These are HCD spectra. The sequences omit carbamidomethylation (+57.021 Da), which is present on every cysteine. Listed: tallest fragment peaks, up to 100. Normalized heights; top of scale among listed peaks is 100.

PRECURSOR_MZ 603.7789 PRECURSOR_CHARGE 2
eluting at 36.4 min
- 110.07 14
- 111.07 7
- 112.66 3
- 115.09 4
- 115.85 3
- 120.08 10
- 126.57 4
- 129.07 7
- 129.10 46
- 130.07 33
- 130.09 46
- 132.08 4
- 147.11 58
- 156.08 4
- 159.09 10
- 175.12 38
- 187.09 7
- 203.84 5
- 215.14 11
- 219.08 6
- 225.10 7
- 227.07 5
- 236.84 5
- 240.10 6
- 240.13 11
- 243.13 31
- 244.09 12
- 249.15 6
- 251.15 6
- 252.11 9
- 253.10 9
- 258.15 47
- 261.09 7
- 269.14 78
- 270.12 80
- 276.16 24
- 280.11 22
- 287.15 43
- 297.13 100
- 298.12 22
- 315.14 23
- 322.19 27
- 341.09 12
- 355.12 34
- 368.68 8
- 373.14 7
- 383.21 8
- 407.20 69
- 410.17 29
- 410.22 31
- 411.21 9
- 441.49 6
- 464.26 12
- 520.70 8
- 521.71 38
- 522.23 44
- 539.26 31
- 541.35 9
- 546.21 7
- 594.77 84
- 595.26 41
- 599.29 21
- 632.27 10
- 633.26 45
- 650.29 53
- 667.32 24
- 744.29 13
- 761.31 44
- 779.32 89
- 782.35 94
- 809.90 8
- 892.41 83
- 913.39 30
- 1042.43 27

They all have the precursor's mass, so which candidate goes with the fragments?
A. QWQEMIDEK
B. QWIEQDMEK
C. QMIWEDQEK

B = QWIEQDMEK. b and y ion matches: 4 for A, 8 for B and 2 for C.

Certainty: 99%
Fragment annotation: 129.10 [y1-H2O], 130.09 [y1-NH3], 147.11 [y1], 159.09 [immonium W], 215.14 [int(IE-CO)], 243.13 [int(IE)], 244.09 [int(QD)], 258.15 [y2-H2O], 261.09 [int(ME)], 276.16 [y2], 287.15 [a2], 297.13 [b2-H2O], 298.12 [b2-NH3], 315.14 [b2], 355.12 [int(EQD-H2O)], 373.14 [int(EQD)], 407.20 [y3], 410.22 [b3-H2O], 522.23 [y4], 539.26 [b4-H2O], 594.77 [prec-H2O^2], 595.26 [prec-NH3^2], 632.27 [y5-H2O], 633.26 [y5-NH3], 650.29 [y5], 667.32 [b5-H2O], 761.31 [y6-H2O], 779.32 [y6], 782.35 [b6-H2O], 892.41 [y7], 913.39 [b7-H2O], 1042.43 [b8-H2O]